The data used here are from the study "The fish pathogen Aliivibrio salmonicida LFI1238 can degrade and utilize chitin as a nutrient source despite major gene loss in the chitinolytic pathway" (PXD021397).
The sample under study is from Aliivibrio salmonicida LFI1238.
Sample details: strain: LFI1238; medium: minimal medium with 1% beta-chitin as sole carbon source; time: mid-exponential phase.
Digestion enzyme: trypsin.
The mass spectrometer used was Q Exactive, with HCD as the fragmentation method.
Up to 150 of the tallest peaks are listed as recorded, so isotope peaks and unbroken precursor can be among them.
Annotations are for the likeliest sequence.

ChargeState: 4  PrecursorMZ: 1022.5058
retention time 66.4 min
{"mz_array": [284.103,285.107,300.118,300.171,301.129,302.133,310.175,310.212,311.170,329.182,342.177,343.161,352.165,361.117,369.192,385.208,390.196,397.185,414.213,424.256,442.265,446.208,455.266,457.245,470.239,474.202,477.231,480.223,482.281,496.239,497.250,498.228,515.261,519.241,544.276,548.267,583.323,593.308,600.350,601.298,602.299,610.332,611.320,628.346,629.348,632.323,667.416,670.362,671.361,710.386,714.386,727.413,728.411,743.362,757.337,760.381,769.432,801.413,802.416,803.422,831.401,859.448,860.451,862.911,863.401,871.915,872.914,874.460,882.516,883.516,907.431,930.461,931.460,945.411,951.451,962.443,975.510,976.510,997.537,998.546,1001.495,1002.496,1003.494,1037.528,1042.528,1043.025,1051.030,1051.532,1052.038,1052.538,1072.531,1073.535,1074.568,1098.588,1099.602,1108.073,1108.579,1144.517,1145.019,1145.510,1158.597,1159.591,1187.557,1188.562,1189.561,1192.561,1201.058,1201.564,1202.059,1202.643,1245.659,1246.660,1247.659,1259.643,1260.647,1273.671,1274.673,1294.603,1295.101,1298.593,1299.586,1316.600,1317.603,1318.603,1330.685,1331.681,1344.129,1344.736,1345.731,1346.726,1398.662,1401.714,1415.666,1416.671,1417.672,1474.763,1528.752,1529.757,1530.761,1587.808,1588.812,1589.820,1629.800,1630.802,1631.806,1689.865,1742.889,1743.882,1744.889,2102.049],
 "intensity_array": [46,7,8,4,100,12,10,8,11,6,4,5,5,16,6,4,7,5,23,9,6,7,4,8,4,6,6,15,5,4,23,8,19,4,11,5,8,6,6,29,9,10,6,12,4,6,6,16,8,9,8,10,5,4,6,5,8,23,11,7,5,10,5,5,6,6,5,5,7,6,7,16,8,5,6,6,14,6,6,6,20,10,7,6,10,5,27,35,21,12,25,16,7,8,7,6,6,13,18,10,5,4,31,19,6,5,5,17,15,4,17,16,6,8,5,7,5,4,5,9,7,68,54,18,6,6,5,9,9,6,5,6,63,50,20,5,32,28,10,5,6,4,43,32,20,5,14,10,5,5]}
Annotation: y4 (390.20); y5 +E (519.24); y6 +L (632.32); y7 +Q (760.38); y8 +V (859.45); y11 +DIA (1158.60); y12 +T (1259.64); y13 +A (1330.69); y14 +A (1401.71); b16++ (871.92); b17++ +A (907.43); b22++ (1144.52); b23++ +I (1201.06); y7-NH3 (743.36); b6-H2O (628.35); b16-H2O++ (862.91); b16-NH3++ (863.40); b6-H2O isotope (629.35); y8 isotope (860.45); b22++ isotope (1145.02); y11 isotope (1159.59); y12 isotope (1260.65); y13 isotope (1331.68)
Top candidate: KIGFEAEIDHEDLSSAASSNADIWVAATDIAVQLEDAGK (confidence 0.90)
PTMs: none
Theoretical neutral mass: 4085.9706 Da
Matched intensity: 9%
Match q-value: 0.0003
Protein: PTS system, lactose/cellobiose specific IIB subunit (VSAL_II0823, B6ES91)
Location: 28-66
Organism: Aliivibrio salmonicida
Order not fixed by the main ion series: K1-A16, S18-D22, W24-V25, D29-A31, D36-K39